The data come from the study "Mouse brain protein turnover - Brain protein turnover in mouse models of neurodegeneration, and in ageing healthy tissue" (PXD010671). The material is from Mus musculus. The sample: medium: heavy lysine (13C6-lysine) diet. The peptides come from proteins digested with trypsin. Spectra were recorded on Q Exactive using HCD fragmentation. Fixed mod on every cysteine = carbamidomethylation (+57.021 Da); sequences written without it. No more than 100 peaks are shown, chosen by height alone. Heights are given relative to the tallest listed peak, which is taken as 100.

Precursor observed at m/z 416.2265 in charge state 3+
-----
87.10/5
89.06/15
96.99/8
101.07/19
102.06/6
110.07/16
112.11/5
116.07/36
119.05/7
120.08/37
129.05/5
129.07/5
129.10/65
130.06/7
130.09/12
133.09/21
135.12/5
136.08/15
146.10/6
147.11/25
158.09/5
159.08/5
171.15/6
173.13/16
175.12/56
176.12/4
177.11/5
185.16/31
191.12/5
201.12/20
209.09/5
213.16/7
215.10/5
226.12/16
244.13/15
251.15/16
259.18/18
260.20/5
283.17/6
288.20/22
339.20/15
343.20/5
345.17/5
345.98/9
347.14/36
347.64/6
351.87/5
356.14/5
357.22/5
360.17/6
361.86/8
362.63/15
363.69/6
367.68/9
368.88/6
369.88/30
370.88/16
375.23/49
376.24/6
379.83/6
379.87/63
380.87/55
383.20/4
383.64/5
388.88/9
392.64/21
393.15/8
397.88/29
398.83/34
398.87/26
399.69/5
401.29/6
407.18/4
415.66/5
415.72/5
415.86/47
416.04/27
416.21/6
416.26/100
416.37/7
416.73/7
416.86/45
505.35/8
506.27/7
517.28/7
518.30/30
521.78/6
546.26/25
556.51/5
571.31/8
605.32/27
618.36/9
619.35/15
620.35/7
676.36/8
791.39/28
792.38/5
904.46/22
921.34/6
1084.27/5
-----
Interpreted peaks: 175.12 y1, 288.20 y2, 375.23 y3, 518.30 y4, 605.32 y5, 676.36 y6, 791.39 y7, 904.46 y8, 215.10 b2, 343.20 b3, 571.31 b5, 158.09 y1-NH3, 176.12 y1 13C, 376.24 y3 13C, 792.38 y7 13C
Proposed peptide: VDKLDASE[+14.0157]SLR
Confidence in the match: highly likely, 90%
Mods: methylation on E8
Elemental formula: C52H91N15O20
Share of listed intensity explained: 18%
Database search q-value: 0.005
Measured neutral mass: 1245.658 Da
Order not fixed by the main ion series: V1-D2